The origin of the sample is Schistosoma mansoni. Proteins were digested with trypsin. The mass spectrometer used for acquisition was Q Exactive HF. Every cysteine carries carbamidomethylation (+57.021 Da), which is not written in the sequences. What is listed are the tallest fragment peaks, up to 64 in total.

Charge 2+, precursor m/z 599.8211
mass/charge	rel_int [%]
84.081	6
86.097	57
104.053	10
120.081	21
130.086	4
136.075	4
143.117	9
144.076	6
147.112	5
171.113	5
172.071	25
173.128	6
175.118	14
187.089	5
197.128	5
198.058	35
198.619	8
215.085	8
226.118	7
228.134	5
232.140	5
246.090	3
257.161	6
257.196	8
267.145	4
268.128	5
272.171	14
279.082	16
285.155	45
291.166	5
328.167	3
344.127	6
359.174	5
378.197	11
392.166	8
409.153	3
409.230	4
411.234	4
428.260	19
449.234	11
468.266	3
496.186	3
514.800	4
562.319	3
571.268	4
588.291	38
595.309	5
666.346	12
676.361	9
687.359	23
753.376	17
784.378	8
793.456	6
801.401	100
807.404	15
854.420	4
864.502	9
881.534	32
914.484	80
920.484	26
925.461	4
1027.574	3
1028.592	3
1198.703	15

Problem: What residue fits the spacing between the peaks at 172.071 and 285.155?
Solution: Gap of 113.084 observed, consistent with residue mass 113.084 for leucine or isoleucine (L/I).

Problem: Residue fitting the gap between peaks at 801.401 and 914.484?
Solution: Measured gap 113.083 versus residue mass 113.084: a match to leucine or isoleucine (L/I).

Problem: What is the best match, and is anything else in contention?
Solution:
* NGLINVCPVGR [99%]

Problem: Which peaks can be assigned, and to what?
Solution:
* 86.097 = L/I immonium
* 143.117 = int(GL-CO)
* 144.076 = a(2)+
* 171.113 = int(GL)
* 172.071 = b(2)+
* 175.118 = y(1)+
* 197.128 = int(PV)
* 228.134 = int(IN)
* 232.140 = y(2)+
* 257.161 = a(3)+
* 267.145 = b(3)-H2O+
* 268.128 = b(3)-NH3+
* 285.155 = b(3)+
* 411.234 = y(4)-NH3+
* 428.260 = y(4)+
* 449.234 = y(8)-NH3++
* 571.268 = y(5)-NH3+
* 588.291 = y(5)+
* 687.359 = y(6)+
* 753.376 = b(7)-H2O+
* 784.378 = y(7)-NH3+
* 801.401 = y(7)+
* 914.484 = y(8)+
* 1027.574 = y(9)+
Further peaks fit a co-eluting peptide: M[Oxidation]MLMNIASSGK (2+, m/z 599.78): y(1)+ 147.112, b(2)+ 279.082, y(3)+ 291.166, y(4)+ 378.197, b(3)+ 392.166, y(6)+ 562.319, y(7)+ 676.361, y(8)+ 807.404, y(9)+ 920.484